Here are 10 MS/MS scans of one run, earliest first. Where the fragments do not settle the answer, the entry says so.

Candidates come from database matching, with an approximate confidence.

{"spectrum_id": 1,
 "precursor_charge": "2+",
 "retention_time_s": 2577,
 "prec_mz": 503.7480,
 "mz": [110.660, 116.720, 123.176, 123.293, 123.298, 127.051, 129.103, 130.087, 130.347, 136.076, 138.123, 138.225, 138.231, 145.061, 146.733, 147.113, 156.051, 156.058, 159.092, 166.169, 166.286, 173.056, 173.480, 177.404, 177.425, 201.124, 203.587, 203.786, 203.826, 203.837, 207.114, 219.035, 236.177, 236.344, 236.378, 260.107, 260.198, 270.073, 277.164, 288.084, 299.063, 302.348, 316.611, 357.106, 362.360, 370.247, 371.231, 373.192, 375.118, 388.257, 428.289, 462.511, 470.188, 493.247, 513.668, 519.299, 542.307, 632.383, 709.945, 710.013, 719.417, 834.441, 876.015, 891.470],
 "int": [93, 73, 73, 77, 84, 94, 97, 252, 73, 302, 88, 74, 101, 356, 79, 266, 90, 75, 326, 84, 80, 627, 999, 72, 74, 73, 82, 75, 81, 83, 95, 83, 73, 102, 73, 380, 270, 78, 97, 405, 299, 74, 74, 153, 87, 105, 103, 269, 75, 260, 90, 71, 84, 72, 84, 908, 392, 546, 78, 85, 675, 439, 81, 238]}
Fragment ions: 147.113 y1, 260.198 y2, 388.257 y3, 519.299 y4, 632.383 y5, 719.417 y6, 834.441 y7, 891.470 y8, 173.056 b2, 288.084 b3, 375.118 b4, 129.103 y1-18, 130.087 y1-17, 370.247 y3-18, 371.231 y3-17, 270.073 b3-18, 357.106 b4-18, 470.188 b5-18, 145.061 a2, 201.124 internal SL, 260.107 internal MQ, 373.192 internal LMQ
Peptide call: N(deam)GDSLMQIK
Reliability: 99%
Close rivals: none close
Formula: C41H71N11O16S
Measured neutral mass: 1005.481 Da

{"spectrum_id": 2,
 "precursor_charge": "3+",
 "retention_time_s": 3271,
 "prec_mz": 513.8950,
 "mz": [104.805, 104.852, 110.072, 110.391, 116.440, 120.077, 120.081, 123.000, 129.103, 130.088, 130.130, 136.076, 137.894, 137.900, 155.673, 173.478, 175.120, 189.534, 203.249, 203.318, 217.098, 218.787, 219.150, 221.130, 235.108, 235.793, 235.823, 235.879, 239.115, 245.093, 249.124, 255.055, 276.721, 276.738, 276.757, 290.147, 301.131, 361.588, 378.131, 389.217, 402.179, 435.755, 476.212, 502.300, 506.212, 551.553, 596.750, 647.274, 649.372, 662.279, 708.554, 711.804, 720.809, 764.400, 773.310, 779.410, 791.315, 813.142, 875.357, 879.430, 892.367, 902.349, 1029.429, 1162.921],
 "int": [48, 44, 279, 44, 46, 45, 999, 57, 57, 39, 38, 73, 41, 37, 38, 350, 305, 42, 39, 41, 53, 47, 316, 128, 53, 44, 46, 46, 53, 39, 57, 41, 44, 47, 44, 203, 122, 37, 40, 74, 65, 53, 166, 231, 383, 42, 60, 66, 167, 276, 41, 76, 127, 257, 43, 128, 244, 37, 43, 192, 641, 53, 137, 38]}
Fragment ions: 175.120 y1, 290.147 y2, 476.212 y4, 662.279 y6, 791.315 y7, 892.367 y8, 1029.429 y9, 596.750 y10(2+), 647.274 y11(2+), 720.809 y12(2+), 773.310 y7-18, 506.212 y9-18(2+), 711.804 y12-18(2+), 219.150 a2, 221.130 internal FT-28, 239.115 internal HT, 249.124 internal FT, 301.131 internal YH, 402.179 internal TYH, 110.072 immonium H, 120.081 immonium F, 136.076 immonium Y
Peptide call: VFTYHTEGEGEDR
Reliability: 99%
Close rivals: none close
Formula: C66H94N18O25
Measured neutral mass: 1538.663 Da

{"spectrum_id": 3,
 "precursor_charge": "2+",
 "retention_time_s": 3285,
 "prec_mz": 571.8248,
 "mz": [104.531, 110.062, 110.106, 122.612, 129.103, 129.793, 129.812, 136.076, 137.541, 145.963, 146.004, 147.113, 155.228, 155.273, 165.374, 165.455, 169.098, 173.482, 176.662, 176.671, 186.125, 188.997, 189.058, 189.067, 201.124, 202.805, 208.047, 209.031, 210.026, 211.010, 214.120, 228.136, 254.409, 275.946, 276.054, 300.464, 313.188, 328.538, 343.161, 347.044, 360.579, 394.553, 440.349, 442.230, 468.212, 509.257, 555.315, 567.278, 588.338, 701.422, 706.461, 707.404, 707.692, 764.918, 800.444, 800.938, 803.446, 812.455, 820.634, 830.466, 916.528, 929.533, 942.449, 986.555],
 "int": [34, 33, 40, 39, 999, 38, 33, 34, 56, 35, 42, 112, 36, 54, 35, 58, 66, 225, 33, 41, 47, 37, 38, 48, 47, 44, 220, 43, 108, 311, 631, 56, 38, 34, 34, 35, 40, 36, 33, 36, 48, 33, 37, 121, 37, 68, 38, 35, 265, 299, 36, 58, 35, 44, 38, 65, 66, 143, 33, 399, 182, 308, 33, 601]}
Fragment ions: 147.113 y1, 588.338 y6, 701.422 y7, 830.466 y8, 929.533 y9, 986.555 y10, 214.120 b2, 313.188 b3, 442.230 b4, 555.315 b5, 812.455 y8-18, 129.103 a1, 186.125 a2, 343.161 internal GADV
Peptide call: (cam)-VGVELGADVVK
Reliability: 85%
Close rivals: none close
Formula: C50H87N13O17
Measured neutral mass: 1141.635 Da

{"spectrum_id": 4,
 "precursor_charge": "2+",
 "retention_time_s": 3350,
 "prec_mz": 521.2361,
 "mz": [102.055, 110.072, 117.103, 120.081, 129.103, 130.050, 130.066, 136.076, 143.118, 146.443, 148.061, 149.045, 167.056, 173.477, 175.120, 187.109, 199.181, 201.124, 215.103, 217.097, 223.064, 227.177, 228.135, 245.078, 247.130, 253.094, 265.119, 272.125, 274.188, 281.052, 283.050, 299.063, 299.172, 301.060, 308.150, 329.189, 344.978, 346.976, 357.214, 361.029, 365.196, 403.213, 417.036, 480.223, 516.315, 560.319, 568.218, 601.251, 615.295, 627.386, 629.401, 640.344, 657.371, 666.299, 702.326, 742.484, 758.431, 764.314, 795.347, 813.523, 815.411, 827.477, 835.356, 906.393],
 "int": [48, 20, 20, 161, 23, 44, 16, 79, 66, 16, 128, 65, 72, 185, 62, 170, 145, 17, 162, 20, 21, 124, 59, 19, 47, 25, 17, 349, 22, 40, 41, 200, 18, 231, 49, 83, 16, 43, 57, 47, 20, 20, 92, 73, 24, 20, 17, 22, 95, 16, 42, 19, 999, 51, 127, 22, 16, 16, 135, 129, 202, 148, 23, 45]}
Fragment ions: 148.061 y1, 247.130 y2, 228.135 b2, 365.196 b3, 480.223 b4, 666.299 b5, 795.347 b6, 130.050 y1-18, 102.055 immonium E, 110.072 immonium H
Peptide call: NIHDWEVE
Reliability: 90%
Close rivals: none close
Formula: C46H64N12O16
Measured neutral mass: 1040.458 Da

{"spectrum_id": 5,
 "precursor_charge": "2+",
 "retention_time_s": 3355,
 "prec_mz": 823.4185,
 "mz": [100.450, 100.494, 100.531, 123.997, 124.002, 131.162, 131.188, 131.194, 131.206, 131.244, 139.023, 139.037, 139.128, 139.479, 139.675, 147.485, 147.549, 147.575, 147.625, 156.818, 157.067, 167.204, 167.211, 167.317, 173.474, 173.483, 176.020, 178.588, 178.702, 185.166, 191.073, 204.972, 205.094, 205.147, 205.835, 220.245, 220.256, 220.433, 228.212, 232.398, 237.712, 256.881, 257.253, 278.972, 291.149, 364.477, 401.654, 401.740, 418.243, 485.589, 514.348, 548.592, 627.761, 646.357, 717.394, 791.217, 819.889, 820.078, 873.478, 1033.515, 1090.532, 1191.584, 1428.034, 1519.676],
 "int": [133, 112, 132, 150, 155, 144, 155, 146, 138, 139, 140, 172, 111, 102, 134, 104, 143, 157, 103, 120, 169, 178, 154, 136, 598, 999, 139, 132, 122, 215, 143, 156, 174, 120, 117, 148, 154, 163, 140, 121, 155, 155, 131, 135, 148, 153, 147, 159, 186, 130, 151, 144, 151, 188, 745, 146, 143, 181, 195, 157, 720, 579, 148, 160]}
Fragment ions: 418.243 y4, 646.357 y6, 717.394 y7, 873.478 y9, 1033.515 y10, 1090.532 y11, 1191.584 y12, 185.166 a2
Peptide call: IVGGGATGC(cam)GVALDAATR
Reliability: 90%
Close rivals: none close
Formula: C67H116N22O24S
Measured neutral mass: 1644.822 Da

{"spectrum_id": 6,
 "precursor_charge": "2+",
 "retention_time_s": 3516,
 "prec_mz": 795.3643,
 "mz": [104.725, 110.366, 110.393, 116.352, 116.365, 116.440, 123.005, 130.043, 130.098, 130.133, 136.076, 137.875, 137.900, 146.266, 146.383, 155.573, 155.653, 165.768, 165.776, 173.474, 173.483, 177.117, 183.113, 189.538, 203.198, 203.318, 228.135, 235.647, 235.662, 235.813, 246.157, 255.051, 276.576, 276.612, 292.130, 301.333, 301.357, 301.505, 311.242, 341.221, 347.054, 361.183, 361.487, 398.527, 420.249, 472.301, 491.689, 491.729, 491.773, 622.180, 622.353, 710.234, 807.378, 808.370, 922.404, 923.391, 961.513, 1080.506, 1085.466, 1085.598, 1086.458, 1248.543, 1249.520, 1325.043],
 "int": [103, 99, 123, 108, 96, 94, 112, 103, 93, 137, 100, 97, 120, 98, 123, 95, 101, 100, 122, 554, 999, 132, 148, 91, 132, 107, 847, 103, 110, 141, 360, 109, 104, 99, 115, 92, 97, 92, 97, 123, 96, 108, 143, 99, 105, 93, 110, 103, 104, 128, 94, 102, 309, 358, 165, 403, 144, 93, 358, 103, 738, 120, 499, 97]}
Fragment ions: 246.157 y2, 361.183 y3, 808.370 y7, 923.391 y8, 1086.458 y9, 1249.520 y10, 228.135 b3, 341.221 b4, 136.076 immonium Y
Peptide call: GAVLYYDGQFN(deam)DAR
Reliability: 85%
Close rivals: GAVLYYDGQ(deam)FNDAR, 15%
The fragments leave the site open.
Formula: C71H100N18O24
Measured neutral mass: 1588.714 Da

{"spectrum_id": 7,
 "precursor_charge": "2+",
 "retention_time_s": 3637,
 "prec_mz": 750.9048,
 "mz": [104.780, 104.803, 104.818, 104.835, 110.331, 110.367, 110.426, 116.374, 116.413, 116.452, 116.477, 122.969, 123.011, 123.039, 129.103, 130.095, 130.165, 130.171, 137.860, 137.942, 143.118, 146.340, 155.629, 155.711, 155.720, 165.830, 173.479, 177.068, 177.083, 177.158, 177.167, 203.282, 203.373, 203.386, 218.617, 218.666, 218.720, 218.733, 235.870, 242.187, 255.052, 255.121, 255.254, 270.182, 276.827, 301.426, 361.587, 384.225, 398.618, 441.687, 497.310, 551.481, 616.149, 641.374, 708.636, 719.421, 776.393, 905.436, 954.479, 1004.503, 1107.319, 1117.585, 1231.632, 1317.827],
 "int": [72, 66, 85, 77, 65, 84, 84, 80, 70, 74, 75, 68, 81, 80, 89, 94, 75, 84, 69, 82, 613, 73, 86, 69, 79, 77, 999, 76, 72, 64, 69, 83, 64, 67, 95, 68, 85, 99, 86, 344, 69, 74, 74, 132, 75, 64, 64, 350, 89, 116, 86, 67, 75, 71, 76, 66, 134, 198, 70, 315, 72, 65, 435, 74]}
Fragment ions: 776.393 y7, 905.436 y8, 1004.503 y9, 1117.585 y10, 1231.632 y11, 270.182 b2, 384.225 b3, 497.310 b4, 143.118 a1, 242.187 a2
Peptide call: (cam)-IVNIVESTADQVR
Reliability: 35%
Close rivals: none close
Measured neutral mass: 1499.795 Da

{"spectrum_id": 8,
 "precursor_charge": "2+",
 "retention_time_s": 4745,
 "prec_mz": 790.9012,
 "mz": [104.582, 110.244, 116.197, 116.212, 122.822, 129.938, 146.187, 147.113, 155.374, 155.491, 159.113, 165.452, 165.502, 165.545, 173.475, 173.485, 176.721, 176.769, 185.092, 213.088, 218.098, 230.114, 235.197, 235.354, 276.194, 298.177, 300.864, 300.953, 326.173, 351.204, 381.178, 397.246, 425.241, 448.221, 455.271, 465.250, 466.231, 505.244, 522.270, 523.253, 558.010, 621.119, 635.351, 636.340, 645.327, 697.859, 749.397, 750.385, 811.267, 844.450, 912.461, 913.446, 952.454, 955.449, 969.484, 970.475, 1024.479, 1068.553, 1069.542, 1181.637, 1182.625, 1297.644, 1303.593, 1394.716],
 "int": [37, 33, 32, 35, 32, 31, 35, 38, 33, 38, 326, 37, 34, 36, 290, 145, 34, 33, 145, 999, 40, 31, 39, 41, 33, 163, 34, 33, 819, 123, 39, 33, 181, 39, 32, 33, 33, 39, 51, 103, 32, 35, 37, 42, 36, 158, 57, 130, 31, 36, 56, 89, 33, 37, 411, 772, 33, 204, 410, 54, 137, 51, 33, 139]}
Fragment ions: 147.113 y1, 351.204 y3, 466.231 y4, 523.253 y5, 636.340 y6, 750.385 y7, 913.446 y8, 970.475 y9, 1069.542 y10, 1182.625 y11, 1297.644 y12, 1394.716 y13, 697.859 y13(2+), 448.221 y4-18, 381.178 b4-18, 159.113 a2, 326.173 internal PDI, 425.241 internal VPDI, 645.327 internal PDIVGY
Peptide call: SVPDIVGYNLGN(deam)GFK
Reliability: 85%
Close rivals: SVPDIVGYN(deam)LGNGFK, 5%
The fragments leave the site open.
Formula: C72H109N17O23
Measured neutral mass: 1579.788 Da

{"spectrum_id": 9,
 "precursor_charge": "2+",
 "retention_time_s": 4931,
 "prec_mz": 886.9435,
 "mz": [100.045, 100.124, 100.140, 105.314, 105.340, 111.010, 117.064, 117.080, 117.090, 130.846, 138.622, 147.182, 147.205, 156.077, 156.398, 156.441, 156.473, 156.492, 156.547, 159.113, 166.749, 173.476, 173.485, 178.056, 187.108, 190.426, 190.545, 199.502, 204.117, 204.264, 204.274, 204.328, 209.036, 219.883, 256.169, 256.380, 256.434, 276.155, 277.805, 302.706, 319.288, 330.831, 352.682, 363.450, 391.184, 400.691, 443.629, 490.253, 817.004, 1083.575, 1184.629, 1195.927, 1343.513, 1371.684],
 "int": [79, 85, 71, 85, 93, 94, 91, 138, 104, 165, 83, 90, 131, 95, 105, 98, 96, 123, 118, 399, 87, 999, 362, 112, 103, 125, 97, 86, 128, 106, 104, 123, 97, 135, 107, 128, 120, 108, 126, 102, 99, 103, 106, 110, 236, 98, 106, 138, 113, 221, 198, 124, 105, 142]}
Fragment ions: 276.155 y2, 391.184 y3, 490.253 y4, 1083.575 y9, 1184.629 y10, 187.108 b2, 159.113 a2
Peptide call: SVTNGETGYLFLVDEK picked at isotope +1
Reliability: 90%
Close rivals: none close
Formula: C79H122N18O28
Measured neutral mass: 1771.872 Da (M+1 peak)

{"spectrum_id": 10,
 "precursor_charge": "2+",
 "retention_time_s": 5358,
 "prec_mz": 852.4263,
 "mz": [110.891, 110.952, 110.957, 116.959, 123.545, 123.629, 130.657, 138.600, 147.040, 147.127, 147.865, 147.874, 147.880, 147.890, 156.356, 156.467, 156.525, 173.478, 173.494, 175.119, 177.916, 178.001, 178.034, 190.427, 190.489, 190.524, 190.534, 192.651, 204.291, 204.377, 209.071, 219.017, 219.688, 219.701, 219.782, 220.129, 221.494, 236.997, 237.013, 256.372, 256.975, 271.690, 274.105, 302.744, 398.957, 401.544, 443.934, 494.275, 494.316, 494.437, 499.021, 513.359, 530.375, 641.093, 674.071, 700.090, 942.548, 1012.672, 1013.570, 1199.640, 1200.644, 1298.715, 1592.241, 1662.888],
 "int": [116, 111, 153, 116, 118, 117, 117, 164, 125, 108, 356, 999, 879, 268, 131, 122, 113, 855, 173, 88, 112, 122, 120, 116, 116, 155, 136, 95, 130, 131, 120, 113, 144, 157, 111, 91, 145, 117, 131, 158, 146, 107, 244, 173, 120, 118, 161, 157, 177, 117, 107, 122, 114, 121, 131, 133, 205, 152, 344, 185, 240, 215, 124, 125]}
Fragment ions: 175.119 y1, 942.548 y8, 1013.570 y9, 1199.640 y11, 1298.715 y12, 274.105 b3, 1200.644 y11 13C
Peptide call: SEGMVDAANQLEAIVR picked at isotope +1
Reliability: 80%
Close rivals: none close
Measured neutral mass: 1702.838 Da (M+1 peak)

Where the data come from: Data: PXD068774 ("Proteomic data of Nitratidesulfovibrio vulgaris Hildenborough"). Derived from Nitratidesulfovibrio vulgaris str. Hildenborough. Proteins were subjected to digestion with trypsin. Which instrument and fragmentation? Orbitrap Fusion and HCD.